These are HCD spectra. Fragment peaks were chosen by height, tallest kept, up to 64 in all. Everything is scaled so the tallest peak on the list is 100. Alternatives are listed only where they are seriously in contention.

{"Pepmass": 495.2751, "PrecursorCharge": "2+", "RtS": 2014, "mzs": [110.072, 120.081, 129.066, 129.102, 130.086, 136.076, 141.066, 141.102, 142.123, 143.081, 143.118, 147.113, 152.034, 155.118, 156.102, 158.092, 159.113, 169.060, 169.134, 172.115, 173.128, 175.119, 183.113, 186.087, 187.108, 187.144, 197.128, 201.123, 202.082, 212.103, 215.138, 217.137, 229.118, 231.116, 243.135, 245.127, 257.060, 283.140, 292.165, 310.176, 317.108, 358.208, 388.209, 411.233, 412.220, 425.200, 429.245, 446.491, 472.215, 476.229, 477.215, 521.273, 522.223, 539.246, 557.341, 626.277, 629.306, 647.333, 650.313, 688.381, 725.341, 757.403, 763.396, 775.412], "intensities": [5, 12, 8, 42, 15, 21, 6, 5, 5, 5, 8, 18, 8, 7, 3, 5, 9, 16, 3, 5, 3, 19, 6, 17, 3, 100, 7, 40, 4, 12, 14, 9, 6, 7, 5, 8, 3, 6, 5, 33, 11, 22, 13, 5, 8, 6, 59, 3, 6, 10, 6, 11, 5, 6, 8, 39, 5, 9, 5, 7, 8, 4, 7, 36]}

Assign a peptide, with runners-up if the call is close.
1. TISMKPNAK (confidence 99%)

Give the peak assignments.
147.11 (y1), 429.25 (y4), 557.34 (y5), 688.38 (y6), 775.41 (y7), 388.21 (y7(2+)), 215.14 (b2), 129.10 (y1-H2O), 130.09 (y1-NH3), 201.12 (y2-NH3), 411.23 (y4-H2O), 412.22 (y4-NH3), 757.40 (y7-H2O), 197.13 (b2-H2O), 187.14 (a2), 158.09 (internal NA-CO), 186.09 (internal NA), 212.10 (internal PN), 283.14 (internal PNA)

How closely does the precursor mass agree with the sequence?
Taking 495.2761 as the calculated m/z, the error equals -1.9 ppm.

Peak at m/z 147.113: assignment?
The peak at m/z 147.113 is assigned to y1, which represents the last residue (K), charge 1+.

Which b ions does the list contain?
b2.

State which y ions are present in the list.
y1, y4, y5, y6 and y7.